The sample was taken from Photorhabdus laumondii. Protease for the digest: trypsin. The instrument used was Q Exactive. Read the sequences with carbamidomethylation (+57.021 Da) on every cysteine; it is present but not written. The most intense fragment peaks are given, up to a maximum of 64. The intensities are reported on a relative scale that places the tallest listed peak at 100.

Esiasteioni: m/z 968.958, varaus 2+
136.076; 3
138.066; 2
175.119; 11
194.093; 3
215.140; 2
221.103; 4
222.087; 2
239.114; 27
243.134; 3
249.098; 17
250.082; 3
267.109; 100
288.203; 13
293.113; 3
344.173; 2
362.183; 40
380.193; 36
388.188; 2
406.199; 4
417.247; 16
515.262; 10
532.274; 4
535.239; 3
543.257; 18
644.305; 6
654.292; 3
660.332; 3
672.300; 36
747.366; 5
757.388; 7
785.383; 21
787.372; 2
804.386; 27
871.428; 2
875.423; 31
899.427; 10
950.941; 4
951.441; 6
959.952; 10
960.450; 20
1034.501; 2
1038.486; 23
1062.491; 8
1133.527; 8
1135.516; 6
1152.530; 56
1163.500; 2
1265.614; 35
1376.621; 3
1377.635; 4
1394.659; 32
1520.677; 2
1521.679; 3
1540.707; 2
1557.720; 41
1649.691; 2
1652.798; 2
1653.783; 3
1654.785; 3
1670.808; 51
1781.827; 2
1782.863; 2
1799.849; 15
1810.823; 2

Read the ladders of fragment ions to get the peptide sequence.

The precursor at m/z 968.958 with charge 2+ has a neutral mass of 1935.901 Da.

y ladder, read from the C-terminal end, beginning with water plus a proton (19.018):
y1 175.119: +156.101 = R
y2 288.203: +113.084 = L/I
y3 417.247: +129.044 = E
y4 532.274: +115.027 = D
y5 660.332: +128.058 = Q
y6 747.366: +87.034 = S
y7 804.386: +57.020 = G
y8 875.423: +71.037 = A
y9 1038.486: +163.063 = Y
y10 1152.530: +114.044 = N
y11 1265.614: +113.084 = L/I
y12 1394.659: +129.045 = E
y13 1557.720: +163.061 = Y
y14 1670.808: +113.088 = L/I
y15 1799.849: +129.041 = E
From the end of the y ladder to the whole peptide (MH+): 137.06 = H

From a start of one proton (1.007), the b ions read from the N-terminal end:
b2 267.109: +266.102 = a gap, perhaps E + H
b3 380.193: +113.084 = L/I
b4 543.257: +163.064 = Y
b5 672.300: +129.043 = E
b6 785.383: +113.083 = L/I
b7 899.427: +114.044 = N
b8 1062.491: +163.064 = Y
b9 1133.527: +71.036 = A
b ion 1520.677: +387.150 = a gap that this step does not resolve
Last b ion to MH+ minus water: 398.22 = a gap that this step does not resolve

This spectrum was matched to HELYEINYAGSQDEIR, which has a computed mass of 1935.896 Da. The mass differences alone cannot distinguish L from I.

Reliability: confident
Labelled peaks: b2 (267.11); y10 (1152.53); y14 (1670.81); y13 (1557.72); b3-H2O (362.18); b5 (672.30); b3 (380.19); y11 (1265.61); y12 (1394.66); y8 (875.42); a2 (239.11); y7 (804.39); y9 (1038.49); b6 (785.38); prec-NH3 2+ (960.45); b4 (543.26); b2-H2O (249.10); y3 (417.25); y15 (1799.85); y2 (288.20); y1 (175.12); a4 (515.26); b7 (899.43); prec-H2O 2+ (959.95); b8 (1062.49); b9 (1133.53); a6 (757.39); a5 (644.31); y6 (747.37); internal-ELY (406.20); y4 (532.27); y12-NH3 (1377.64); immonium Y (136.08); b5-H2O (654.29); internal-YE (293.11); y5 (660.33); internal-ELYE (535.24); internal-EL (243.13); y14-NH3 iso1 (1654.79); b13 iso1 (1521.68); y14-NH3 (1653.78); a8 (1034.50); y13-NH3 (1540.71); b13 (1520.68); a7 (871.43); y15-H2O (1781.83); y14-H2O (1652.80); internal-EL-CO (215.14); internal-ELY-H2O (388.19)